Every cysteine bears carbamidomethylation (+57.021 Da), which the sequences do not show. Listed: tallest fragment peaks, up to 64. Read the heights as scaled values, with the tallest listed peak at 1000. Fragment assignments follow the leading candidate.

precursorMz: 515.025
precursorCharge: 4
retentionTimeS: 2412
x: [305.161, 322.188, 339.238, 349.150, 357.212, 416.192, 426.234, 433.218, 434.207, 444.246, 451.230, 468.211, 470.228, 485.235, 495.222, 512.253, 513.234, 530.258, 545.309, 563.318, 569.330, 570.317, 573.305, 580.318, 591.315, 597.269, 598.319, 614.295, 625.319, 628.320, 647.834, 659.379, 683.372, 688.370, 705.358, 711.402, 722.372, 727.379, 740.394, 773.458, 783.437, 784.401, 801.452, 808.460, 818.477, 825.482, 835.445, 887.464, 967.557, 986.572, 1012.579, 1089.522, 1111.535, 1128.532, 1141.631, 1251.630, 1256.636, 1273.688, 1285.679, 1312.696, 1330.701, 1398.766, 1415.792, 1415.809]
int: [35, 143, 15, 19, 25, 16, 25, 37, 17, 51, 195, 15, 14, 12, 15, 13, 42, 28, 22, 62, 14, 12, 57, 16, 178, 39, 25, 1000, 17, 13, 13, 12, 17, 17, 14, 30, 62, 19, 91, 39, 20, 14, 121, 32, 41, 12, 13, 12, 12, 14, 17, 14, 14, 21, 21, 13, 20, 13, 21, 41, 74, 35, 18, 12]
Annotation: 305.161 y2-NH3+; 322.188 y2+; 339.238 PLK internal; 357.212 b3+; 426.234 b4-H2O+; 433.218 y3-H2O+; 434.207 y3-NH3+; 444.246 b4+; 451.230 y3+; 563.318 a5+; 569.330 PLKTE internal; 573.305 b5-H2O+; 580.318 b10++; 591.315 b5+; 597.269 y4-NH3+; 614.295 y4+; 628.320 b16+++; 683.372 PLKTEN internal; 688.370 b6+; 727.379 y5+; 773.458 a7+; 783.437 b7-H2O+; 784.401 y6+; 801.452 b7+; 1012.579 b9-H2O+; 1128.532 y9+; 1141.631 b10-H2O+; 1256.636 y10+; 1273.688 b11+; 1312.696 b12-H2O+; 1330.701 b12+
Candidate sequences:
  KLDSFPLKTENGIYEFR - 99%
Calculated mass: 2056.0629 Da | From protein: T9SS C-terminal target domain-containing protein (D1632_01235, A0A3M7LGC4) | Residues the ladder does not order: K1-D3, T9-E10

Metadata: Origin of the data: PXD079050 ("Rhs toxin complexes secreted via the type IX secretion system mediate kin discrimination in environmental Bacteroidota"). Sampled organism(s): Chryseobacterium nematophagum. Overnight culture supernatants were filtered and proteins precipitated with TCA, then digested with trypsin by FASP. Peptides were run by nanoLC on a C18 Aurora column coupled to a timsTOF HT in DDA-PASEF mode. Sample details: material: culture supernatant (secreted proteins); genotype: wild type; time: overnight culture; extract: TCA precipitation. Protein digestion was performed with trypsin. Tandem mass spectra were obtained on timsTOF HT.